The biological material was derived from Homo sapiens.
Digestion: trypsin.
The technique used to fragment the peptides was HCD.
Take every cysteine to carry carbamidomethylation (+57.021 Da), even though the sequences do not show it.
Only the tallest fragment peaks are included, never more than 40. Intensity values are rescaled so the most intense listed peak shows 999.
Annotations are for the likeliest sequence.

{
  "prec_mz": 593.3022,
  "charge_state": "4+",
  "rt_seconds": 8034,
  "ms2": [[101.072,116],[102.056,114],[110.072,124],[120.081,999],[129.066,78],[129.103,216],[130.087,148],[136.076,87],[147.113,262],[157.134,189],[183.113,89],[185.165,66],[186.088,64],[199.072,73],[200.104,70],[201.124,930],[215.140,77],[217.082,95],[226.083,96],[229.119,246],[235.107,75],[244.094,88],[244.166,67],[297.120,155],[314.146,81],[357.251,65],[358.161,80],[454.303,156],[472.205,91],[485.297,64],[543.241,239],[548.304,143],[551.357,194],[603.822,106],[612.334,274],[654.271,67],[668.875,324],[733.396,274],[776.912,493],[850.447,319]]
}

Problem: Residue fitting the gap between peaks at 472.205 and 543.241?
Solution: That is a gap of 71.036, so it matches alanine (A) (residue mass 71.037).

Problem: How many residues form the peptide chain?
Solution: The peptide has 20 residues.

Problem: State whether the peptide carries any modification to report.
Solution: Modifications to report: none.

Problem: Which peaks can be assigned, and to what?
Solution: 147.11 y1 +K; 357.25 y3 +PL; 454.30 y4 +P; 551.36 y5 +P; 548.30 y9^2; 612.33 y10^2 +Q; 668.88 y11^2 +I; 733.40 y12^2 +E; 776.91 y13^2 +S; 850.45 y14^2 +F; 229.12 b2 +DL; 358.16 b3 +E; 472.21 b4 +N; 543.24 b5 +A; 129.10 y1-H2O; 130.09 y1-NH3; 603.82 y10-NH3^2; 654.27 b6-NH3; 201.12 a2; 186.09 int NA; 199.07 int SE-H2O; 200.10 int AQ; 217.08 int SE; 226.08 int EN-H2O; 235.11 int FS; 244.09 int EN; 314.15 int NAQ; 101.07 Imm-Q; 102.06 Imm-E; 120.08 Imm-F

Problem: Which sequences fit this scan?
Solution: DLENAQFSEIQMERQPPPLK, probability 99%

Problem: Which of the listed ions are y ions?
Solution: y1, y3, y4, y5, y9, y10, y11, y12, y13 and y14.